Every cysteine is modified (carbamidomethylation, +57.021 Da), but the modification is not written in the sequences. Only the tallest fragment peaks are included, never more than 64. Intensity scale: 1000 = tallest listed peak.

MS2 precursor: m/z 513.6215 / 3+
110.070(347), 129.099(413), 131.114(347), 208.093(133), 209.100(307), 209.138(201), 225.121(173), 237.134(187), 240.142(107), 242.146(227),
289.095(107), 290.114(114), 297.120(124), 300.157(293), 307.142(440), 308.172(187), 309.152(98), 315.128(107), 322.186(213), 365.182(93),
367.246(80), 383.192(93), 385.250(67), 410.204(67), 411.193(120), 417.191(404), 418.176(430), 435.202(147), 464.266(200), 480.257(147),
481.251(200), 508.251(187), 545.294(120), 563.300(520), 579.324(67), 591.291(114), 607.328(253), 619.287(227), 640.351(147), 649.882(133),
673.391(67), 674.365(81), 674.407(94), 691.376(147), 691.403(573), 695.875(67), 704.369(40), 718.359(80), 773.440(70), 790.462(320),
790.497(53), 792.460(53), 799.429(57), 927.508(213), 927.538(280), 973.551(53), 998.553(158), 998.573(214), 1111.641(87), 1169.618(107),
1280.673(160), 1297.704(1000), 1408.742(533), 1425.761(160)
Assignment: LQGEIAHVKKQCK
Conf.: confident, 99%
Mods: only the fixed ones | Theoretical neutral mass: 1537.8399 Da | Mass error: +1.8 ppm | Explained intensity: 65% | Source protein: Keratin, type II cytoskeletal 2 epidermal (KRT2, P35908) | Position in protein: 406-418 | Observed mass: 1537.843 Da | Order taken from the database: G3-E4, C12-K13
Peak identities:
Imm-H 110.070
internal HV-CO 209.138
b2-NH3 225.121
internal HV 237.134
b2 242.146
internal QC 289.095
y2-NH3 290.114
internal QGE-H2O 297.120
internal GEI 300.157
y2 307.142
internal AHV 308.172
internal QGE 315.128
internal IAH 322.186
b4-H2O 410.204
b4-NH3 411.193
y3-H2O 417.191
y3-NH3 418.176
y3 435.202
y7(2+) 464.266
y4 563.300
y11-H2O(2+) 640.351
y5-NH3 674.365
y5 691.403
y12-H2O(2+) 704.369
y6-NH3 773.440
y6 790.462
y7 927.508
y8 998.553
y9 1111.641
y11-NH3 1280.673
y11 1297.704
y12-NH3 1408.742
y12 1425.761

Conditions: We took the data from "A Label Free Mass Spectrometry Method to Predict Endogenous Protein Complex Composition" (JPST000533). organism=Arabidopsis thaliana. Proteins were cut into peptides with trypsin.